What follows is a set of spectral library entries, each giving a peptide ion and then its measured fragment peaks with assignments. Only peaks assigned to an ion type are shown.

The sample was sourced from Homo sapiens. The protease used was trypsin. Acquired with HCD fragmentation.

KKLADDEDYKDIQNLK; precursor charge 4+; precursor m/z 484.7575
101.071 (61) [immonium Q]
102.055 (160) [immonium E]
129.102 (1000) [b2(2+)]
130.086 (225) [y1-17]
136.075 (344) [immonium Y]
147.113 (383) [y1]
200.139 (152) [NL-28 internal]
228.135 (50) [NL internal]
231.060 (46) [DD internal]
240.170 (47) [b2-17]
242.149 (51) [IQ internal]
245.077 (66) [DE internal]
260.197 (73) [y2]
327.676 (88) [b6-17(2+)]
336.191 (46) [b6(2+)]
374.240 (110) [y3]
391.704 (47) [b7-18(2+)]
421.241 (63) [y7-17(2+)]
429.756 (117) [y7(2+)]
449.710 (45) [b8-17(2+)]
458.223 (66) [b8(2+)]
480.499 (109) [p-17(4+)]
480.749 (81) [p-17(4+)+i]
502.298 (91) [y4]
511.287 (223) [y8(2+)]
568.802 (118) [y9(2+)]
615.381 (71) [y5]
624.315 (72) [y10-18(2+)]
633.320 (49) [y10(2+)]
654.346 (57) [b6-17]
671.381 (117) [b6]
730.406 (270) [y6]
800.423 (60) [b7]
858.492 (45) [y7]
Estimated confidence: 0.99

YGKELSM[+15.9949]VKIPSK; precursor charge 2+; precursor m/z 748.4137
129.103 (706) [y1-18]
130.086 (52) [y1-17]
136.076 (229) [immonium Y]
147.113 (185) [y1]
157.098 (37) [PS-28 internal]
185.092 (39) [PS internal]
186.124 (90) [GK internal]
216.135 (51) [y2-18]
228.170 (37) [VK internal]
234.145 (244) [y2]
313.187 (148) [y3-18]
331.198 (1000) [y3]
349.187 (45) [b3]
444.285 (64) [y4]
460.220 (52) [b4-18]
478.231 (144) [b4]
591.314 (64) [b5]
818.478 (58) [y7]
905.516 (66) [y8]
1101.631 (141) [b10-64]
Estimated confidence: 0.99